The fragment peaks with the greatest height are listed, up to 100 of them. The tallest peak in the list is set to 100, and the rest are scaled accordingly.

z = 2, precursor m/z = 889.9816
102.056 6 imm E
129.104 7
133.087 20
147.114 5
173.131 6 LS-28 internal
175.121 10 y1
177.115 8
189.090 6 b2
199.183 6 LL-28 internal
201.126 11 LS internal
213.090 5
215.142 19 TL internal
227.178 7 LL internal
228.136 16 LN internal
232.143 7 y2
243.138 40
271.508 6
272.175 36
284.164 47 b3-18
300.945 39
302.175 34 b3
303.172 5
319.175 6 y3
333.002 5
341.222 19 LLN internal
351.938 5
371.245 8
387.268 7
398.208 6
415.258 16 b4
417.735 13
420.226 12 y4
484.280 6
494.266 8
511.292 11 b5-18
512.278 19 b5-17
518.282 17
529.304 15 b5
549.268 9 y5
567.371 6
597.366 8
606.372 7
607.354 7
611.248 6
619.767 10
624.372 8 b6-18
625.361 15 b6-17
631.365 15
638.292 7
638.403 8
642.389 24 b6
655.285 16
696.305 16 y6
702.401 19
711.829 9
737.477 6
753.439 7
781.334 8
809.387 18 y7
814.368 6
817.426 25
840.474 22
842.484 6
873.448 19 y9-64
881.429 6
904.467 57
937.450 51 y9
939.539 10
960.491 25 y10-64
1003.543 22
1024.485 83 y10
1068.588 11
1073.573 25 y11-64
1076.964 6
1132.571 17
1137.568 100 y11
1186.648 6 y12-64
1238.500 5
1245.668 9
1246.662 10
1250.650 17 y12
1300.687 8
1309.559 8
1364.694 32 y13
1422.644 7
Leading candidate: STLLNILSGALM(+15.99)ETSGR
Posterior probability: 0.99
Formula: C74H131N21O27S | Precursor error: +13.6 ppm | Matched intensity: 54% | Backbone bonds with an ion: 14 of 16 | Measured neutral mass: 1777.949 Da

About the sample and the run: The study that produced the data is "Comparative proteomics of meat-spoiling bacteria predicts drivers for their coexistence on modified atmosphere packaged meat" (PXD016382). The sample: material: bacterial cells; medium: meat simulation medium; time: exponential growth phase. The proteins had been digested by trypsin. Instrument used: Q Exactive HF-X. Fragmentation used: HCD.